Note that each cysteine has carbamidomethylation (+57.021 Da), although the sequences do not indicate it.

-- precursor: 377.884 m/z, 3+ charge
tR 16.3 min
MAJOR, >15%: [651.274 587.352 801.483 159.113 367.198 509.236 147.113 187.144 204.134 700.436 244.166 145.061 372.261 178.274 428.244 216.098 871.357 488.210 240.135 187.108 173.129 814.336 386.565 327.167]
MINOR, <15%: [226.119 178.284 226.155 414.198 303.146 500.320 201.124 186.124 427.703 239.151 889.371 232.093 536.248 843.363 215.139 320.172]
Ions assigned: 587.35: y5, 801.48: y7, 147.11: y1, 700.44: y6, 244.17: y2, 145.06: b2, 372.26: y3, 226.16: y2-18, 414.20: b5-18, 500.32: y4, 232.09: b3
Assignment: SGSVTLSQKPK (almost certain, 99%)
PTMs: none; Chemical formula: C48H86N14O17; Theoretical neutral mass: 1130.6295 Da; Intensity explained: 35%; Taxon: Homo sapiens; Precursor neutral mass: 1130.630 Da; Order not shown by the fragments: S1-G2

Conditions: Species in the dataset: Homo sapiens and Mus musculus. Sample details: genotype: JMJD5 wild type. The digestion used trypsin. Peptides were fragmented with HCD and the spectra were recorded on Orbitrap Fusion Lumos.